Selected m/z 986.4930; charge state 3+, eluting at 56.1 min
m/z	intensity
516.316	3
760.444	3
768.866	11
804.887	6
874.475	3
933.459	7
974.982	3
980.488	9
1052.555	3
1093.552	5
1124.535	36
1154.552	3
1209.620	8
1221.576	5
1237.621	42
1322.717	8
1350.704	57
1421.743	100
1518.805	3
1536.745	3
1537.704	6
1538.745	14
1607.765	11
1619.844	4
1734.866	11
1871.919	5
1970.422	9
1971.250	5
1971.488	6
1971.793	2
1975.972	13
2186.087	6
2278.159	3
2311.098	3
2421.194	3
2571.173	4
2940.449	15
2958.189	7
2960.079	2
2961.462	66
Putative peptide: ITDREGVTHDIIAPTDMSMNLMEVIR (confidence 99%)
Mods: none | Molecular formula: C124H209N35O42S3 | Calculated mass: 2956.4456 Da | Precursor mass error: +3.9 ppm | Measured neutral mass: 2956.457 Da
Explained peaks:
516.316 → y(4)+
760.444 → y(6)+
768.866 → y(13)++
874.475 → y(7)+
933.459 → b(17)++
974.982 → y(17)++
980.488 → precursor-H2O+++
1124.535 → b(10)+
1209.620 → a(11)+
1221.576 → b(22)++
1237.621 → b(11)+
1322.717 → a(12)+
1350.704 → b(12)+
1421.743 → b(13)+
1518.805 → b(14)+
1607.765 → y(14)+
1619.844 → b(15)+
1734.866 → b(16)+
2311.098 → b(21)+
2571.173 → b(23)+

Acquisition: The biological source of the sample is Chryseobacterium nematophagum. Sample conditions: material: culture supernatant (secreted proteins); time: overnight culture; extract: TCA precipitation. Digested with trypsin. Which instrument? timsTOF HT.